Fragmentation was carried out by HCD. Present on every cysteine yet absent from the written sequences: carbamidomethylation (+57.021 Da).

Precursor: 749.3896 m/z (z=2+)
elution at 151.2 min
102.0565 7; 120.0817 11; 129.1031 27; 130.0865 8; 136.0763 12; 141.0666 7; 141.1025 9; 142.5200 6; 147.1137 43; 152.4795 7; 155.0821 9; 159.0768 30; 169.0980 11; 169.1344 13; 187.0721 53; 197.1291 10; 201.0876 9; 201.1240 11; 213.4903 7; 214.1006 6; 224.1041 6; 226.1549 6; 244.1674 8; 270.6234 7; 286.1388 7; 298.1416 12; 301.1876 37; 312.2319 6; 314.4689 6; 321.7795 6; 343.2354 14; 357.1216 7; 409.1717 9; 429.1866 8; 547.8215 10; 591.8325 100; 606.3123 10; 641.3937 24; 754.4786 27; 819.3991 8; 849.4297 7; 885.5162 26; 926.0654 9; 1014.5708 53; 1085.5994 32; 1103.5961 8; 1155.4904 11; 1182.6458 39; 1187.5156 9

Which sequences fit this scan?
1. GEEPAEMIQVLGPK (prob. 99%)

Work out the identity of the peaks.
- imm E, 102.0565
- y1-H2O, 129.1031
- y1-NH3, 130.0865
- PA-CO internal, 141.1025
- y1, 147.1137
- GP internal, 155.0821
- a2, 159.0768
- PA internal, 169.0980
- b2, 187.0721
- AE internal, 201.0876
- y2-H2O, 226.1549
- y2, 244.1674
- EPA internal, 298.1416
- y3, 301.1876
- y11^2, 591.8325
- y6, 641.3937
- y7, 754.4786
- y8, 885.5162
- y9, 1014.5708
- y10, 1085.5994
- y11, 1182.6458

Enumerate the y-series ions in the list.
y1, y2, y3, y6, y7, y8, y9, y10 and y11.